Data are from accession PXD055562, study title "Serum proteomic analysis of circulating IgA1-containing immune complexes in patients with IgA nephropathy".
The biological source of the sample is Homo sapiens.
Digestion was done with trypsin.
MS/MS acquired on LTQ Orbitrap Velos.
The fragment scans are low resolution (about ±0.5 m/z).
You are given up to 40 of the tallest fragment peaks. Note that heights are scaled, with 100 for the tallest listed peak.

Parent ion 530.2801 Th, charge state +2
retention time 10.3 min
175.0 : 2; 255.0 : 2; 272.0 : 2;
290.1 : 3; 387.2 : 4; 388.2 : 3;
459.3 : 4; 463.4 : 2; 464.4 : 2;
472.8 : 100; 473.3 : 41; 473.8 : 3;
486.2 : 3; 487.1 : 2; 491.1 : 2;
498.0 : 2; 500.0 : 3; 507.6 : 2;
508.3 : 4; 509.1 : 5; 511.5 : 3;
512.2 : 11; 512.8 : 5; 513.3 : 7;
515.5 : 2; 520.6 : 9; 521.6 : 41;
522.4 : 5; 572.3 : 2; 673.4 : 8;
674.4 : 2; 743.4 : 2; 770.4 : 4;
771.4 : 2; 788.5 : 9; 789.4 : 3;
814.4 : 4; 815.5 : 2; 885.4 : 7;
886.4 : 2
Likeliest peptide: SSRATGIPDR
P(correct): 0.85
Runners-up: RSSTLQDPR (0.05)
More than one sequence is compatible with the scan.
PTMs: none
Elemental formula: C42H74N16O16
Calculated mass: 1058.5469 Da
Bonds covered: 2 of 9
Peak annotations (best match): 272.0 y2-H2O, 290.1 y2, 387.2 y3, 486.2 b5-NH3, 521.6 p-H2O 2+, 673.4 b7, 674.4 b7 M+1, 770.4 b8, 771.4 b8 M+1